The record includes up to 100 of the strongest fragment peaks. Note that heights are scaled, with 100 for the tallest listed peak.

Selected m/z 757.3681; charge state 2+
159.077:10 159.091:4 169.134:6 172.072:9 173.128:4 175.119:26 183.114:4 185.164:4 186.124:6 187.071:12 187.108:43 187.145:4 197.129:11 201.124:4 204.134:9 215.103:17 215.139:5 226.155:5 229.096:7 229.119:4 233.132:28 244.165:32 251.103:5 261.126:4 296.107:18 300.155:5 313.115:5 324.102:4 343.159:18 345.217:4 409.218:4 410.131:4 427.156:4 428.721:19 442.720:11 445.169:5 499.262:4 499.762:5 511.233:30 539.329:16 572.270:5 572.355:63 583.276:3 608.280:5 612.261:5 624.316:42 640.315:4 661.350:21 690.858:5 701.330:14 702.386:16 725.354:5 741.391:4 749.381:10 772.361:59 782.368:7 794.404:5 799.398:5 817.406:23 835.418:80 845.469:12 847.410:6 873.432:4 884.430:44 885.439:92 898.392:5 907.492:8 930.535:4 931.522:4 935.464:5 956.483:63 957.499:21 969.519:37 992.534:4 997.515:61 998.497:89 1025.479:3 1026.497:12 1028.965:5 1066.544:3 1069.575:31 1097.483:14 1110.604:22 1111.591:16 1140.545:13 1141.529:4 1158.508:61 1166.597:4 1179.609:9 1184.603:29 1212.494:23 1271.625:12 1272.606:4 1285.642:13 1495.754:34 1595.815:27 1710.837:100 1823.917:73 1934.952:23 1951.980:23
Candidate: NGGTDLALAEYYAR
Est. probability: 0.99
Molecular formula: C66H100N18O23; Bonds covered: 10 of 13; Protein match: DUF1772-domain-containing protein (SMACR_07758, A0A8S8ZKX4); Position in protein: 150-163; Residues whose order the peaks leave open: N1-G2, E10-Y11, Y12-A13
Peak annotations:
y1	175.119
y3	409.218
y5	701.330
y6	772.361
y7	885.439
y8	956.483
y9	1069.575
y10	1184.603
y11	1285.642
b2	172.072
b3	229.096
b5	445.169
y10-H2O	1166.597
b4-NH3	313.115
b5-H2O	427.156
b7-NH3	612.261
b8-NH3	725.354
DLA internal	300.155

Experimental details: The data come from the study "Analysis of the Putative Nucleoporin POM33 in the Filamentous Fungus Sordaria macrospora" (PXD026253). This sample is of Sordaria macrospora origin. Conditions of this sample: material: mycelium; medium: biomalt maize medium (BMM), liquid; time: 3 days growth; extract: anti-TagRFP-T pulldown, in-gel tryptic digest. The digesting enzyme was trypsin. Instrument for these spectra: Q Exactive HF. Note that fragments of known charge are reported as if singly charged.